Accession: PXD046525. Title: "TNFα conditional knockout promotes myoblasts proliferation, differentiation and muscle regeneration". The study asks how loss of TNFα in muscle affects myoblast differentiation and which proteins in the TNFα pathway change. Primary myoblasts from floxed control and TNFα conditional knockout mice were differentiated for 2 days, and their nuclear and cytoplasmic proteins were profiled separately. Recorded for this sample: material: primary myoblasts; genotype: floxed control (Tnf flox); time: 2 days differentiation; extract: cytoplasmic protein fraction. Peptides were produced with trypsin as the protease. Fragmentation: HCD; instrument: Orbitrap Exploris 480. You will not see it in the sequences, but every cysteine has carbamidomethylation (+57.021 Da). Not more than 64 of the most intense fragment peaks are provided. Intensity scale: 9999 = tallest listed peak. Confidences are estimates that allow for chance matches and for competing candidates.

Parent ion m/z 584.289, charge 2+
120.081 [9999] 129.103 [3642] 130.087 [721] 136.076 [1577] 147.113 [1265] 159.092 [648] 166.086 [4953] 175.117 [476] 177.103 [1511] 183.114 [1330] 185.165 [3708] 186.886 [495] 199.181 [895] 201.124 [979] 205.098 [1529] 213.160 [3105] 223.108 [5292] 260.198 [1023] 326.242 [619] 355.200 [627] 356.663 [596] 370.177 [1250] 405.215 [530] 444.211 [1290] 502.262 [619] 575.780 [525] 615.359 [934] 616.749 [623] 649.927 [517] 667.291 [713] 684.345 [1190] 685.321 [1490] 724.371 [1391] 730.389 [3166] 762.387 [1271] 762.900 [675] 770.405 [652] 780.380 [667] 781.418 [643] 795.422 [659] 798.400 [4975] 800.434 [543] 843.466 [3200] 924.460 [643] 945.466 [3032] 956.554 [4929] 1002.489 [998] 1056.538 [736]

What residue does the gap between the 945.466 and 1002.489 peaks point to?
Observed 57.023, residue mass 57.021, matched to glycine (G).

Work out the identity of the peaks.
166.086 y1, 223.108 y2, 370.177 y3, 724.371 y7, 444.211 b4, 685.321 b7, 798.400 b8, 945.466 b9, 1002.489 b10, 205.098 y2-18, 780.380 b8-18, 770.405 a8, 575.780 precursor-17^2+, 183.114 int SL-18, 201.124 int SL, 355.200 int PGSL, 405.215 int GSLF, 120.081 imm(F)

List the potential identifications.
KEGEPGSLFGF
ID confidence: secure, 99%

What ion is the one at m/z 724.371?
What appears at m/z 724.371 is y7, namely the last 7 residues (PGSLFGF), charge 1+.

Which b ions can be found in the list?
b4, b7, b8, b9 and b10.

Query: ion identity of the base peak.
What appears at m/z 120.081 is imm(F), namely the immonium ion of phenylalanine.